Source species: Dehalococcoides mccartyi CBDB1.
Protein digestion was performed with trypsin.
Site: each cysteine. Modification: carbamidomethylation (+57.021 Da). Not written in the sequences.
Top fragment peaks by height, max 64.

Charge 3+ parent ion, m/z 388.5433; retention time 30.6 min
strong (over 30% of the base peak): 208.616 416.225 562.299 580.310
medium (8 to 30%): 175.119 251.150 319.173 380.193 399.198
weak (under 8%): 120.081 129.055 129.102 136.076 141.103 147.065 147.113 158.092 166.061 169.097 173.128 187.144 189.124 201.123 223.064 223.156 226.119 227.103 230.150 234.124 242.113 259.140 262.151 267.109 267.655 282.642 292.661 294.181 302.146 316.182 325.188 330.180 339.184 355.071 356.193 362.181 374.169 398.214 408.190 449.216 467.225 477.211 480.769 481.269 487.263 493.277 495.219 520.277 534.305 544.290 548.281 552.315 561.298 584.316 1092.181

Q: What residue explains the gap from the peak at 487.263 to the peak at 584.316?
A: Measured gap 97.053 versus residue mass 97.053: a match to proline (P).

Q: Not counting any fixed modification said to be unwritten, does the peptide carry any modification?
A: The answer is no.

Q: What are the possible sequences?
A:
#1 LHELSPAPGSR (confidence 99%)

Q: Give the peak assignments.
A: 175.119 (y1) | 262.151 (y2) | 319.173 (y3) | 416.225 (y4) | 208.616 (y4^2+) | 487.263 (y5) | 584.316 (y6) | 292.661 (y6^2+) | 251.150 (b2) | 380.193 (b3) | 493.277 (b4) | 580.310 (b5) | 339.184 (b6^2+) | 158.092 (y1-NH3) | 302.146 (y3-NH3) | 398.214 (y4-H2O) | 399.198 (y4-NH3) | 362.181 (b3-H2O) | 562.299 (b5-H2O) | 330.180 (b6-H2O^2+) | 223.156 (a2) | 552.315 (a5) | 141.103 (internal-PA-CO) | 169.097 (internal-PA) | 173.128 (internal-LS-CO) | 201.123 (internal-LS) | 226.119 (internal-APG) | 242.113 (internal-PGS) | 267.109 (internal-HE) | 467.225 (internal-HELS)

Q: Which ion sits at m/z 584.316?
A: m/z 584.316: y6, the last 6 residues (PAPGSR), charge 1+.